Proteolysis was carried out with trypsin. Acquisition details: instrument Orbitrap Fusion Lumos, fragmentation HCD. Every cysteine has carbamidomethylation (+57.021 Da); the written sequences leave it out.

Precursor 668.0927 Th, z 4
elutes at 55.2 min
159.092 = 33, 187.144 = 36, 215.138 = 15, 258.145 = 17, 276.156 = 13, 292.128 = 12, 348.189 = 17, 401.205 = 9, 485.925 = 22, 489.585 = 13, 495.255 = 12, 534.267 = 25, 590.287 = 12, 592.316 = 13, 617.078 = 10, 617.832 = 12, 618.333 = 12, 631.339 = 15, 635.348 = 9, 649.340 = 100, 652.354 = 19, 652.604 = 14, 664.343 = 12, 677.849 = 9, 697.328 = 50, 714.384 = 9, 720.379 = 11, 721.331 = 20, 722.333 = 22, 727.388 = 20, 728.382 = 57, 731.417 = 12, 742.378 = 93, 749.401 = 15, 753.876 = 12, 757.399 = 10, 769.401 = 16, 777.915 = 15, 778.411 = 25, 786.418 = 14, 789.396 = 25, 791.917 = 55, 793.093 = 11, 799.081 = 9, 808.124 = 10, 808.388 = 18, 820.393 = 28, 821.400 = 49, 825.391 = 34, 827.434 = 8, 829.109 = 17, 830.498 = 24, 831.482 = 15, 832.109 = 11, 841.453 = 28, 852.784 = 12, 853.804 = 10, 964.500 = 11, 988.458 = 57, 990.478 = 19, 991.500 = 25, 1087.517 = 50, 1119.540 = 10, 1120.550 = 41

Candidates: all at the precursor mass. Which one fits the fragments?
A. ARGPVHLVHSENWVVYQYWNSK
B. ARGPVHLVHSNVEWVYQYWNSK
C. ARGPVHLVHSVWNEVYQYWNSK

A
How many b and y ions does each candidate match? 15 for A, 11 for B and 12 for C.

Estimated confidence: confident
What each peak is: y3 (348.189); y4 (534.267); y5 (697.328); y6 (825.391); y7 (988.458); y8 (1087.517); y12^2+ (808.388); b7 (731.417); b8 (830.498); b11^2+ (592.316); b12^2+ (649.340); b13^2+ (742.378); b13^3+ (495.255); b14^2+ (791.917); b15^2+ (841.453); int YQ (292.128); immonium W (159.092)
Probable co-eluting peptide: TIEGIVMAADSAR/2 at m/z 667.34, with b2 (215.138); b4 (401.205); y6 (590.287); y7 (721.331); y8 (820.393); y11 (1119.540)